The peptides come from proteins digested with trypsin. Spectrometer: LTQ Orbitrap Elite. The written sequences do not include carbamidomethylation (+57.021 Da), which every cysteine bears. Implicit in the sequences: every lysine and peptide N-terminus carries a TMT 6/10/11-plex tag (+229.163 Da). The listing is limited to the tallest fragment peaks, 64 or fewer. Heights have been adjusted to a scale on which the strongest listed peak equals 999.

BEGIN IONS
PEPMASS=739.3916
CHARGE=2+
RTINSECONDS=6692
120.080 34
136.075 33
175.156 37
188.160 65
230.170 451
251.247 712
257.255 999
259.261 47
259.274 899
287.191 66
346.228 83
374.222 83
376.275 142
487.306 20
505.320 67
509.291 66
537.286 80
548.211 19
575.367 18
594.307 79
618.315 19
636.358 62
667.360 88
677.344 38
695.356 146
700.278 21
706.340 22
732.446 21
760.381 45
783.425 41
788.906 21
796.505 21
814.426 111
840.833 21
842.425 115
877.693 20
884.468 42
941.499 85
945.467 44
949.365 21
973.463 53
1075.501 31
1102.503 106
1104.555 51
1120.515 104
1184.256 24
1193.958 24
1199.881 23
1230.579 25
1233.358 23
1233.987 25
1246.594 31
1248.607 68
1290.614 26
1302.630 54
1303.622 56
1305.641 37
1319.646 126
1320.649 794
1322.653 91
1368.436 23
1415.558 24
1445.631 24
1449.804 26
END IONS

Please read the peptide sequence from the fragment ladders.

The precursor ion (m/z 739.3916, charge 2+) has a neutral mass of 1476.769 Da.

y series, read from the C-terminus, starting from water plus a proton (19.018):
y1 376.275: +357.257 = K(+229.16)
y2 505.320: +129.045 = E
y3 636.358: +131.038 = M
y4 783.425: +147.067 = F
y5 884.468: +101.043 = T
y6 941.499: +57.031 = G
y7 1104.555: +163.056 = Y
Last y ion to MH+: 373.22 = a gap consistent with G + S, after taking off the terminal +229.16

Reading from the N-terminal end, the b series starts at a proton (1.007):
b1 287.191: +286.184 = G with the terminal +229.16
b2 374.222: +87.031 = S
b3 537.286: +163.064 = Y
b4 594.307: +57.021 = G
b5 695.356: +101.049 = T
b6 842.425: +147.069 = F
b7 973.463: +131.038 = M
b8 1102.503: +129.040 = E
Taking water and the last b ion from MH+ leaves 357.26 = K(+229.16)

Match = GSYGTFMEK, mass (calc.) = 1476.769 Da.

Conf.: secure
Marked peaks: 376.28 y1 | 505.32 y2 | 636.36 y3 | 783.43 y4 | 884.47 y5 | 941.50 y6 | 1104.56 y7 | 287.19 b1 | 374.22 b2 | 537.29 b3 | 594.31 b4 | 695.36 b5 | 842.43 b6 | 973.46 b7 | 1102.50 b8 | 487.31 y2-H2O | 677.34 b5-H2O | 346.23 a2 | 509.29 a3 | 667.36 a5 | 814.43 a6 | 945.47 a7 | 120.08 immonium F | 136.08 immonium Y | 230.17 tag ion